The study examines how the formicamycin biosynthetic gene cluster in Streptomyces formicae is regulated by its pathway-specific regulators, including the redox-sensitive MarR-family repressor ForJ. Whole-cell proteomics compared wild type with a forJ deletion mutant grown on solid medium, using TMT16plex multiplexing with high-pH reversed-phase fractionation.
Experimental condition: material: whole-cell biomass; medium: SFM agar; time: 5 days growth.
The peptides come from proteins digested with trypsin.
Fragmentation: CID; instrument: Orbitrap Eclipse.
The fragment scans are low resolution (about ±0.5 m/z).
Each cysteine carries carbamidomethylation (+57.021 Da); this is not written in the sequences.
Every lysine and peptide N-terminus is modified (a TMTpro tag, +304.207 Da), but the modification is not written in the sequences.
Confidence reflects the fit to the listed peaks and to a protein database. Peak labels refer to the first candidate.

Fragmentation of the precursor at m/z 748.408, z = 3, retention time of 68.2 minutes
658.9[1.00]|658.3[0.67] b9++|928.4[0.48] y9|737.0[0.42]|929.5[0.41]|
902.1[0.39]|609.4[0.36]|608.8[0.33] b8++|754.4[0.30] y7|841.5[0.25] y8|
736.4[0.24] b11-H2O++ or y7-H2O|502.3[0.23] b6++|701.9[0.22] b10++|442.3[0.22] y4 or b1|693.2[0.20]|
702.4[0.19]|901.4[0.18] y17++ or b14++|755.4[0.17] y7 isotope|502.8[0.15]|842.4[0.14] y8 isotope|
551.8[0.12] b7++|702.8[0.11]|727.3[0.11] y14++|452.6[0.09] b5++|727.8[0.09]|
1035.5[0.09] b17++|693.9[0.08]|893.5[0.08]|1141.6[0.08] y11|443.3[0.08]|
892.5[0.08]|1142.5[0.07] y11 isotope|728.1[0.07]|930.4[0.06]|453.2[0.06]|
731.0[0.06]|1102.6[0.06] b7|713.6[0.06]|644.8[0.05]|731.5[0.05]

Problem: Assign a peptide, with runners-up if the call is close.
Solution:
  HADYLVVNVSSPNTPGLR 99%

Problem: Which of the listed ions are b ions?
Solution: b5, b6, b7, b8, b9, b10 and b17.

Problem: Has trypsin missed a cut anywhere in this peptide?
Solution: Missed sites: 0.

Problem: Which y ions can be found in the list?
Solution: y7, y8, y9, y11 and y14.